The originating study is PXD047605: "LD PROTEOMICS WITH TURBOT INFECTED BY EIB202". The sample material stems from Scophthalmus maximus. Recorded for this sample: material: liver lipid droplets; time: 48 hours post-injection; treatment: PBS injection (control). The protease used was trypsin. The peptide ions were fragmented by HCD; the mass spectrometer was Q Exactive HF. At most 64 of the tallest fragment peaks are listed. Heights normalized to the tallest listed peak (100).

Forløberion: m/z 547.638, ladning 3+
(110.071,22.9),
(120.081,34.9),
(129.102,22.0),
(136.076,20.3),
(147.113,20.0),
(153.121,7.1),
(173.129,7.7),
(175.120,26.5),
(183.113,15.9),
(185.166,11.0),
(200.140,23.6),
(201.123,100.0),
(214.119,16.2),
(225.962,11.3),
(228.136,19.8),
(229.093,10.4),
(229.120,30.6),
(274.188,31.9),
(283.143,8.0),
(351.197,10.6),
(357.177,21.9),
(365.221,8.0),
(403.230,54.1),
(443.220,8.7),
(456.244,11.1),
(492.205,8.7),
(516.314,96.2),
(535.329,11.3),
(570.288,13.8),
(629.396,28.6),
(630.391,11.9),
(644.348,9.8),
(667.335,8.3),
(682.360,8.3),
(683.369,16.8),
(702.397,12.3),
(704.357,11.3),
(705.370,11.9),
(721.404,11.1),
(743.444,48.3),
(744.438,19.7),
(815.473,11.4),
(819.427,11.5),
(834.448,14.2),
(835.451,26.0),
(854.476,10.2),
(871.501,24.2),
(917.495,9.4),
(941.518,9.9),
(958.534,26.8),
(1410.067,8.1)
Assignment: DLQVNLSQNLIEVR (99%)
PTMs: none
Elemental formula: C70H121N21O24
Monoisotopic mass: 1639.8893 Da
Residues whose order the peaks leave open: D1-L2
What each peak is:
y1	175.120
internal QV-28	200.140
a2	201.123
internal VN	214.119
internal QV	228.136
b2	229.120
y2	274.188
b3	357.177
y3	403.230
b4	456.244
y4	516.314
b5	570.288
y5	629.396
b6	683.369
y6	743.444
y7-17	854.476
y7	871.501
y8	958.534